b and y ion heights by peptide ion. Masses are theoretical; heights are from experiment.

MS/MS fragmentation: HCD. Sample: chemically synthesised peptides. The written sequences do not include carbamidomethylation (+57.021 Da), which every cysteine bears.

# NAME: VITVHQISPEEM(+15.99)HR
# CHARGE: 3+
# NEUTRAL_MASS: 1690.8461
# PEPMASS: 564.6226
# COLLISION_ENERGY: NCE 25
# m/z (Th),relative abundance,label
175.119,117,y1
213.160,1636,b2
230.110,98,y3 2+
314.207,322,b3
339.700,127,b6 2+
396.242,101,b7 2+
407.679,2532,y6 2+
439.758,404,b8 2+
451.195,781,y7 2+
459.213,251,y3
550.335,104,b5
571.767,337,y9 2+
588.256,422,y4
640.296,2446,y10 2+
678.393,472,b6
689.830,776,y11 2+
717.298,314,y5
740.354,10000,y12 2+
791.477,598,b7
796.896,1693,y13 2+
814.351,2524,y6
878.509,942,b8
901.383,1271,y7
1014.467,473,y8
1142.526,304,y9

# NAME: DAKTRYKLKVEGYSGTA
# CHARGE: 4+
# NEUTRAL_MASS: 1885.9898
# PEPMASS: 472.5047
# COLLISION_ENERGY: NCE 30
# m/z (Th),relative abundance,label
187.071,2225,b2
191.103,4365,y2
286.661,414,b5 2+
368.889,528,b9 3+
401.912,1420,b10 3+
416.214,328,b4
432.240,1688,b7 2+
444.926,842,b11 3+
488.782,1315,b8 2+
518.288,4277,b13 3+
547.298,4646,b14 3+
552.830,1605,b9 2+
566.305,10000,b15 3+
572.315,847,b5
591.328,1096,y16 3+
599.988,2349,b16 3+
602.364,1550,b10 2+
666.885,1708,b11 2+
695.396,2837,b12 2+
776.928,4771,b13 2+
820.444,2101,b14 2+
848.954,8657,b15 2+
863.473,607,b7

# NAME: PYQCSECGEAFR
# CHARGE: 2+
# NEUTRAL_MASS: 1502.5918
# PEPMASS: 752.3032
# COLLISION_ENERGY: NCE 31
# m/z (Th),relative abundance,label
175.119,1281,y1
261.123,4065,b2
322.187,642,y2
389.182,2976,b3
393.224,1991,y3
434.685,70,y7 2+
522.267,324,y4
549.213,515,b4
558.216,392,y9 2+
579.289,2067,y5
622.245,591,y10 2+
703.777,626,y11 2+
739.319,3633,y6
765.287,234,b6
868.362,2230,y7
955.394,5864,y8
1111.382,228,b9
1115.424,10000,y9
1243.483,6079,y10
1406.546,2700,y11

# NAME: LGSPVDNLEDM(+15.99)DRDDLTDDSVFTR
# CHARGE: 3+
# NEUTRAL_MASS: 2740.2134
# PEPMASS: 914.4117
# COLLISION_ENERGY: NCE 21
# m/z (Th),relative abundance,label
171.113,3584,b2
175.119,825,y1
258.145,4398,b3
423.235,773,y3
454.266,1980,b5
569.293,3492,b6
609.336,3492,y5
683.336,984,b7
720.342,2359,y12 2+
724.362,2995,y6
777.855,1098,y13 2+
787.344,1217,b14 2+
796.420,1462,b8
839.389,2687,y7
844.857,2116,b15 2+
851.373,4182,y14 2+
901.399,714,b16 2+
925.463,1220,b9
940.437,3608,y8
951.923,1374,b17 2+
973.408,8140,y16 2+
1009.436,1802,b18 2+
1029.950,5070,y17 2+
1053.521,1635,y9
1086.971,7383,y18 2+
1144.485,10000,y19 2+
1168.548,1226,y10
1194.019,2874,y20 2+
1242.545,6609,y21 2+
1283.575,975,y11
1286.061,1590,y22 2+
1314.572,1682,y23 2+